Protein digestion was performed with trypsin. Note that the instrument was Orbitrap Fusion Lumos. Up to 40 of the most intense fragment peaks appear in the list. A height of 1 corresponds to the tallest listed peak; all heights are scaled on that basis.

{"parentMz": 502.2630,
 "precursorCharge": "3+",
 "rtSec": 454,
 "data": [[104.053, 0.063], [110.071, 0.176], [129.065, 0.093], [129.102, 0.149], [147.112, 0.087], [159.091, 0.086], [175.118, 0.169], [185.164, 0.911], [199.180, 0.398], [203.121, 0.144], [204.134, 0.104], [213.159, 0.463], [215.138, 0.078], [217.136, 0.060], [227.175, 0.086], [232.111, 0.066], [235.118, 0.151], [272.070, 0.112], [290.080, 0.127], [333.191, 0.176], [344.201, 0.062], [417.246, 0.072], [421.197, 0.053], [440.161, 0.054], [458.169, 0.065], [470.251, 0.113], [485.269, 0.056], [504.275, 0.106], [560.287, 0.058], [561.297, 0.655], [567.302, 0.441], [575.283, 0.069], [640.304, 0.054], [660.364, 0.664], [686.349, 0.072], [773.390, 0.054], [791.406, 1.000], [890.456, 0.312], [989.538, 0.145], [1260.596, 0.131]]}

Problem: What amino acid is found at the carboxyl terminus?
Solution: Lysine (K).

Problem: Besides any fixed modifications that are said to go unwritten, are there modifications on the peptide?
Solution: Yes. Mods: carbamidomethylation on C4.

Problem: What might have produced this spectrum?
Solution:
1) IIEC[Carbamidomethyl]VSVHPHWK [98%]

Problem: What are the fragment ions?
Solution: 110.07 = H immonium; 129.10 = y1-H2O; 147.11 = y1; 159.09 = W immonium; 199.18 = a2; 227.18 = b2; 333.19 = y2; 421.20 = internal-PHW; 470.25 = y3; 567.30 = y4; 575.28 = y9(2+); 890.46 = y7; 989.54 = y8; 1260.60 = y10-H2O